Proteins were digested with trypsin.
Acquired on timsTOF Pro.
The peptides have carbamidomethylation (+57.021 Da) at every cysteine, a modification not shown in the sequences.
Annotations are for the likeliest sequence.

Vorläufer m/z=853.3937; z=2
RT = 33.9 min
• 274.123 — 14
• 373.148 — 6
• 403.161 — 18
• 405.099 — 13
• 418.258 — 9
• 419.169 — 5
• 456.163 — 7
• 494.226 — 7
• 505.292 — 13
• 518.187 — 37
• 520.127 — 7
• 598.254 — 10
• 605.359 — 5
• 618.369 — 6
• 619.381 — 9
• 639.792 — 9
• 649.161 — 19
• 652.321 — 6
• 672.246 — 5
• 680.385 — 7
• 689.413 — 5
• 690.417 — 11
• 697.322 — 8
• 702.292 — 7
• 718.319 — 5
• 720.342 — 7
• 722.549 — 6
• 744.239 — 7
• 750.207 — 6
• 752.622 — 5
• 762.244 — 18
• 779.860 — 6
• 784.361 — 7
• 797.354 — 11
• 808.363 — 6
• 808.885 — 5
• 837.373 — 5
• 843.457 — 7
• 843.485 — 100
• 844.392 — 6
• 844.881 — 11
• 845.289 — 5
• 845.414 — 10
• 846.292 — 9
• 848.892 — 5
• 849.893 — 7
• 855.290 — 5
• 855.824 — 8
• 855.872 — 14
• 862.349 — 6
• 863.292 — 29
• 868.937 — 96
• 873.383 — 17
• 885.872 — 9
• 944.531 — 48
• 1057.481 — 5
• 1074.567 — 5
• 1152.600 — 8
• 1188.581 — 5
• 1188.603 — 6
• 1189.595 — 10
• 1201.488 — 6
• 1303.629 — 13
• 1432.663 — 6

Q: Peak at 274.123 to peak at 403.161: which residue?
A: The gap is 129.038, which matches glutamate (E), residue mass 129.043.

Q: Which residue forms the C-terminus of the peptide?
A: Lysine (K)

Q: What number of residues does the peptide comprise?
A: A total of 16 residues.

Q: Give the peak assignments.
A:
274.123 → b2
403.161 → b3
418.258 → y4
505.292 → y5
518.187 → b4
520.127 → internal CEDD
618.369 → y6
652.321 → y13^2
689.413 → y7
744.239 → b6-H2O
762.244 → b6
843.485 → y9
844.392 → prec-H2O^2
844.881 → prec-NH3^2
845.289 → b7-H2O
863.292 → b7
944.531 → y10
1188.603 → y12
1201.488 → b11
1303.629 → y13
1432.663 → y14

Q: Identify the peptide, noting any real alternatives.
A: LCEDDETPGALSGLTK
Estimated confidence: firm, 99%

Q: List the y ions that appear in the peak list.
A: y4, y5, y6, y7, y9, y10, y12, y13 and y14.

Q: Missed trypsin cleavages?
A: Zero.

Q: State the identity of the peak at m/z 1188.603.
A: The peak at m/z 1188.603 is assigned to y12, which represents the last 12 residues (DETPGALSGLTK), charge 1+.